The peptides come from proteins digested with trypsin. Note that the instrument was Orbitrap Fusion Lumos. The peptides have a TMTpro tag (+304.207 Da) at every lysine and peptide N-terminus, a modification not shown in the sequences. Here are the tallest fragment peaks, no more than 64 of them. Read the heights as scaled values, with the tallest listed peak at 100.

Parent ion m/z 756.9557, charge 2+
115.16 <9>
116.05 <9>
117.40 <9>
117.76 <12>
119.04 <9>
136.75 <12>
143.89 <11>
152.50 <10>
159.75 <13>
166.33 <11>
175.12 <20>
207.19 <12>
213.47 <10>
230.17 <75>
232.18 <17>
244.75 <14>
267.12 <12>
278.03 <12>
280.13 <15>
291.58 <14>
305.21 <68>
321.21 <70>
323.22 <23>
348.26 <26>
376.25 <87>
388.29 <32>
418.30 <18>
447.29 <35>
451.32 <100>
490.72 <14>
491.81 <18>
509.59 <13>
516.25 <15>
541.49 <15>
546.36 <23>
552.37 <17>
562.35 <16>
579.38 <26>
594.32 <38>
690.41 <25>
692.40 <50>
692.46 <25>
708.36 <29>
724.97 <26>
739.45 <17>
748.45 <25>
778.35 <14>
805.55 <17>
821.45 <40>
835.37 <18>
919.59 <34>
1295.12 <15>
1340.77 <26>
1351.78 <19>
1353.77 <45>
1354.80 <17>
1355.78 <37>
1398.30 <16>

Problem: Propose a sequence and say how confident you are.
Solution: AW(diox)NLLQK
Assignment confidence: good, 90%
Lower-ranked matches: none close

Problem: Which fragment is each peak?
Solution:
  451.32 y1 +K
  579.38 y2 +Q
  692.46 y3 +L
  805.55 y4 +L
  919.59 y5 +N
  376.25 b1 +A
  594.32 b2 +W(diox)
  708.36 b3 +N
  821.45 b4 +L
  562.35 y2-NH3
  348.26 a1
  305.21 tag ion

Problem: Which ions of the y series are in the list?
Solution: y1, y2, y3, y4 and y5.